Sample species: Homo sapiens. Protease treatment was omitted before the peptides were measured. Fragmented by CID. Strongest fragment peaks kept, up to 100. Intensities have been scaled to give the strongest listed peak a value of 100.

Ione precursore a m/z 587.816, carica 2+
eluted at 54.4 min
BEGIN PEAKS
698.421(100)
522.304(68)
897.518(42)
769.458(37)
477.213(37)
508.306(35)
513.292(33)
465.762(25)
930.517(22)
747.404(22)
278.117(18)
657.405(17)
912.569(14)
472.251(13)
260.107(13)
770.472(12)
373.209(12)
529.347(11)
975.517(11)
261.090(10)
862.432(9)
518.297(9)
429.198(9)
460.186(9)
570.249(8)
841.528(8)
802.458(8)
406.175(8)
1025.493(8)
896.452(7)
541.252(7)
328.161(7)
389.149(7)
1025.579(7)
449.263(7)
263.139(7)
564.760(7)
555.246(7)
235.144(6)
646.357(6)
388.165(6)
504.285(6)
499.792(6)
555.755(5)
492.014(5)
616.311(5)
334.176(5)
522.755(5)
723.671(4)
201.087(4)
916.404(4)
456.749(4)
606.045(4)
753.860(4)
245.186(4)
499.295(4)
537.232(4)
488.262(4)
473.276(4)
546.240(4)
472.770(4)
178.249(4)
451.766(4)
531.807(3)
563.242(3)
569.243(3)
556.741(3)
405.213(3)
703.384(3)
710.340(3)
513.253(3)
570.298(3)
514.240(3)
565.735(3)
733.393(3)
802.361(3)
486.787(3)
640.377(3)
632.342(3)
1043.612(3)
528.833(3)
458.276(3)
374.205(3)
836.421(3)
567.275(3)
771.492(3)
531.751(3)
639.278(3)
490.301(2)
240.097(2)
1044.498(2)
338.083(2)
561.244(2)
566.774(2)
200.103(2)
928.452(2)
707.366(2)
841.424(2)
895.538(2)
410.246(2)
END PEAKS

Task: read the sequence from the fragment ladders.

At charge 2+, a precursor m/z of 587.816 gives a neutral mass of 1173.617 Da.

y series read C-terminus first; origin at water plus a proton (19.018):
y2 278.117: +259.099 = a mass that would fit C + R, or M + Q
y3 406.175: +128.058 = Q
y4 477.213: +71.038 = A
y6 703.384: +226.171 = tentatively L/I + L/I
Mass difference, last y ion to MH+: 471.24 = an unresolved gap

Stepping through the b ions from the N-terminus, beginning from a proton (1.007):
b(n) 472.251: +471.244 = an unresolved gap
b(n) 698.421: +226.170 = tentatively L/I + L/I
b(n) 769.458: +71.037 = A
b(n) 897.518: +128.060 = Q
b(n) 1025.579: +128.061 = Q
Beyond the last b ion, up to the whole peptide (MH+, less water): 131.04 = M

From these steps alone: <gap 471.244><gap 226.170>AQQM.

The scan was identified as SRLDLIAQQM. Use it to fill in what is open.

471.244 Da is SRLD, whose residues add up to 471.244.
226.170 Da is LI, whose residues add up to 226.168.
The peptide's calculated mass is 1173.618 Da.

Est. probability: 99%
Ions assigned: 260.11: y2-H2O, 261.09: y2-NH3, 278.12: y2, 328.16: internal-AQQ, 388.17: y3-H2O, 389.15: y3-NH3, 406.18: y3, 449.26: b8++, 460.19: y4-NH3, 472.25: b4, 477.21: y4, 504.29: b9-H2O++, 513.29: b9++, 698.42: b6, 703.38: y6, 769.46: b7, 897.52: b8, 1025.58: b9